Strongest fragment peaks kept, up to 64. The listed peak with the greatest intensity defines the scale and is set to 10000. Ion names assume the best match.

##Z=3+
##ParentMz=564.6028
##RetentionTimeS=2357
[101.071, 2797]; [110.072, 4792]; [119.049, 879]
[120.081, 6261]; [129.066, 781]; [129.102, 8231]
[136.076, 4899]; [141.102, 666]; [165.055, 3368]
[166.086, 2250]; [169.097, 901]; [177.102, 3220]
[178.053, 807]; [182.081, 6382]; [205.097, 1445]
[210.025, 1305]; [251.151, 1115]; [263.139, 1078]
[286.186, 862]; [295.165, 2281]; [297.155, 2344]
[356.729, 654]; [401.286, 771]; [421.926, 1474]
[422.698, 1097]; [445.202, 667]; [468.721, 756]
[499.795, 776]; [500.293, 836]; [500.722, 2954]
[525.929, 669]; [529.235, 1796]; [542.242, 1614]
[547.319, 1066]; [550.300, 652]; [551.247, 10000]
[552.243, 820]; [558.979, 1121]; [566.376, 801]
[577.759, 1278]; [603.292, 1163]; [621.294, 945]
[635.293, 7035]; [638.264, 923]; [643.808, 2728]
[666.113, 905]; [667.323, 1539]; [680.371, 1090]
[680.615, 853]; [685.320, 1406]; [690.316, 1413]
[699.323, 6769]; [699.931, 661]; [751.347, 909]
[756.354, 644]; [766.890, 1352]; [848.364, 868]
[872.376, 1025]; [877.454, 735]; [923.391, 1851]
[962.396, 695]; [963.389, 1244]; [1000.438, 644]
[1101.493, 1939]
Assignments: 182.081 -> y1 +Y, 295.165 -> y2 +L, 638.264 -> b5, 872.376 -> b7 +PH, 1000.438 -> b8 +Q, 500.722 -> b8++, 1101.493 -> b9 +T, 551.247 -> b9++, 635.293 -> b11++ +PA, 699.323 -> b12++ +Q, 542.242 -> b9-H2O++, 690.316 -> b12-H2O++, 141.102 -> int PA-CO, 169.097 -> int PA, 297.155 -> int PAQ, 101.071 -> imm Q, 110.072 -> imm H, 136.076 -> imm Y
Likeliest peptide: RYGM(ox)NPHQTPAQLY
Confidence: 99%
Mods: oxidation on M4
Precursor error: -1.2 ppm
Intensity explained: 47%
Bond coverage: 7 of 13
Protein: Bifunctional purine biosynthesis protein ATIC (ATIC, P31939)
Protein positions: 207-220
Precursor neutral mass: 1690.787 Da
Order taken from the database: R1-N5, P6-H7, P10-A11

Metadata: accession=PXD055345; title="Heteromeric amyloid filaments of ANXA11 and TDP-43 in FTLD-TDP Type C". Sample species: Homo sapiens. Recorded for this sample: material: prefrontal cortex, sarkosyl-insoluble filament extract; clinical group: FTLD-TDP type C; extract: sarkosyl-insoluble, chymotrypsin digest; fraction: 4. Digestion of the proteins employed chymotrypsin. Mass spectrometer: Q Exactive Plus. Fragmentation method: HCD.